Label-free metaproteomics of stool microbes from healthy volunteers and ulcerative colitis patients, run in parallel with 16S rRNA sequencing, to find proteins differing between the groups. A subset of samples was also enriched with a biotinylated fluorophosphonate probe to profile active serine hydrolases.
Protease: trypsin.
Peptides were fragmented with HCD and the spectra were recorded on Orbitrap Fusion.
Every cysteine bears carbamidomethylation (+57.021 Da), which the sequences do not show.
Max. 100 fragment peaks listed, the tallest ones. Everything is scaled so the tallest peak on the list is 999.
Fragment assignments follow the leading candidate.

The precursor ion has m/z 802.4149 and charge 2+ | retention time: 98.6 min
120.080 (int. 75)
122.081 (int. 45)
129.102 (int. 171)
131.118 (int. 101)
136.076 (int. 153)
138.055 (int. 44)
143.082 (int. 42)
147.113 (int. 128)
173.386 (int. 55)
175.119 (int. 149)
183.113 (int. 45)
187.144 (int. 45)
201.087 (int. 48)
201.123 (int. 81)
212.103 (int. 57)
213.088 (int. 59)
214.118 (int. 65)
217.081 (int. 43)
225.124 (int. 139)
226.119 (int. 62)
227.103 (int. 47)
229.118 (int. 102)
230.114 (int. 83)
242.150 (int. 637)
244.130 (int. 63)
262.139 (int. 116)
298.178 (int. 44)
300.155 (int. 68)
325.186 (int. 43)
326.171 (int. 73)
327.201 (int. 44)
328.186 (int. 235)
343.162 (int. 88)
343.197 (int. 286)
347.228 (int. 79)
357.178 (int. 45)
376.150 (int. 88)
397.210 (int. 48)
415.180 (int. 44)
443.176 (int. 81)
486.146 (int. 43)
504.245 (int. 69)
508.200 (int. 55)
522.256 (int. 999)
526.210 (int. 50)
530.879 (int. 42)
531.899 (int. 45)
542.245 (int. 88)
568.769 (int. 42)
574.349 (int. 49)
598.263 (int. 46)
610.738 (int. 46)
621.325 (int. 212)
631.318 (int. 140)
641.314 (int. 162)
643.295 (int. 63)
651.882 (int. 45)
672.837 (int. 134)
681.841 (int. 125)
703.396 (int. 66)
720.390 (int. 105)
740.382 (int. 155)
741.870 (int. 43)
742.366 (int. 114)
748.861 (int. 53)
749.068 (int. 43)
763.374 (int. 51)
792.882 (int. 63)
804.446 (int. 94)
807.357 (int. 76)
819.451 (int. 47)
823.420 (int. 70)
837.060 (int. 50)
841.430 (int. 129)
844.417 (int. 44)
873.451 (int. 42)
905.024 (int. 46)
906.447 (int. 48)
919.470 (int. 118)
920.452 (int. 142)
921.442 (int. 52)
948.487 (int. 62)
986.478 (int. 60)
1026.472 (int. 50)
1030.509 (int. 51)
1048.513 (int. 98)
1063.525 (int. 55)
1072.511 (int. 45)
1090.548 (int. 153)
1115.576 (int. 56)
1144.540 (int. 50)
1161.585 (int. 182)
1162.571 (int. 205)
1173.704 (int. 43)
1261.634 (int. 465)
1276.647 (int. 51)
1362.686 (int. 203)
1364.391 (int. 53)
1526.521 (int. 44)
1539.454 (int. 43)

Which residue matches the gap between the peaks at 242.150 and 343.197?
A gap of 101.047 fits threonine (T), residue mass 101.048.

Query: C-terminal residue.
The residue is lysine (K).

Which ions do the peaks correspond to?
147.11 = y1, 262.14 = y2, 522.26 = y4, 621.33 = y5, 720.39 = y6, 1063.53 = y9, 1261.63 = y11, 631.32 = y11²⁺, 1362.69 = y12, 681.84 = y12²⁺, 242.15 = b2, 343.20 = b3, 129.10 = y1-H2O, 244.13 = y2-H2O, 504.25 = y4-H2O, 672.84 = y12-H2O²⁺, 225.12 = b2-NH3, 325.19 = b3-H2O, 326.17 = b3-NH3, 201.12 = internal EV-CO, 212.10 = internal QT-H2O, 217.08 = internal TD, 229.12 = internal EV, 230.11 = internal QT, 300.16 = internal TPT, 328.19 = internal EVV, 376.15 = internal PYD, 415.18 = internal TPTD, 443.18 = internal PTDE, 542.25 = internal PTDEV, 641.31 = internal PTDEVV, 136.08 = imm. Y

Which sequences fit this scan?
IQTPTDEVVVPYDK
Estimated confidence: 0.99
Alternative assignments: none found

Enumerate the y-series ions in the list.
y1, y2, y4, y5, y6, y9, y11 and y12.

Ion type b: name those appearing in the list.
b2 and b3.

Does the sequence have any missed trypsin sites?
None were missed.

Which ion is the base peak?
mz=522.256; ion=y4; description=the last 4 residues (PYDK), charge 1+